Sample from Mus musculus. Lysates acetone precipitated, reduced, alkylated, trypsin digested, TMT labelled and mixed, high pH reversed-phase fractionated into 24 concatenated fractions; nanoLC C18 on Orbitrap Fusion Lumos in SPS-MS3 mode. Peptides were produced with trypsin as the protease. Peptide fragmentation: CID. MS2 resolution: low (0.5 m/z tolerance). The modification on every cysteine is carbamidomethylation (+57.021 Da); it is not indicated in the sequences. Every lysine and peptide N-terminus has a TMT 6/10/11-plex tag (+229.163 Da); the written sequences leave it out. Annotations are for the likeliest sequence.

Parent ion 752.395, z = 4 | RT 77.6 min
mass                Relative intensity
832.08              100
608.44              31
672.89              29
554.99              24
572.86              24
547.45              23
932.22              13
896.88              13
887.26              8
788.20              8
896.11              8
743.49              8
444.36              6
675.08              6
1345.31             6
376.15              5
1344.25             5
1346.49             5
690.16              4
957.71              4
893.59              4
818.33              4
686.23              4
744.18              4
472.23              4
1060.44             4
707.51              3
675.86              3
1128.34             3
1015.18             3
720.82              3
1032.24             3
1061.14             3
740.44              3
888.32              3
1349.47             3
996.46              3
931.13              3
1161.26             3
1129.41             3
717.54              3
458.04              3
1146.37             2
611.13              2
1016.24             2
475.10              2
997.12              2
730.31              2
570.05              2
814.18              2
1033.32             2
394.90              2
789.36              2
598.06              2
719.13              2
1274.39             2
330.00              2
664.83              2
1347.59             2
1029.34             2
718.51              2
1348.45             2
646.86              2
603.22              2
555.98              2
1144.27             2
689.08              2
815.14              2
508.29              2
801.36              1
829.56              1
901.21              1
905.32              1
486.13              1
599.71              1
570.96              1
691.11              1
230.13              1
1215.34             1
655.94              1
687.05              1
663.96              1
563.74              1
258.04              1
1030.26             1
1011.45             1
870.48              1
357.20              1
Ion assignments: [(832.08, "y(13)(2+)"), (608.44, "b(9)(2+)"), (672.89, "b(10)(2+)"), (554.99, "y(13)(3+)"), (572.86, "b(8)(2+)"), (547.45, "y(7)(2+)"), (932.22, "y(15)(2+)"), (896.88, "y(14)(2+)"), (887.26, "b(6)"), (788.20, "b(5)"), (376.15, "y(1)"), (686.23, "y(3)"), (1060.44, "y(17)(2+)"), (888.32, "b(6) iso1"), (1349.47, "y(10)"), (611.13, "y(8)(2+)"), (789.36, "b(5) iso1"), (687.05, "y(3) iso1")]
ID: ETTQVVQEAEPESGAQPRPGYFK
Estimated probability: 0.99
Other possibilities: n/a
Formula: C127[13C]8H210N32[15N]2O43; Explained intensity: 63%; Cleavages seen: 10 of 22; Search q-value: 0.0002; Residues the ladder does not order: E1-V5, Q7-E8, P11-S13, G14-A15, P17-G20, Y21-F22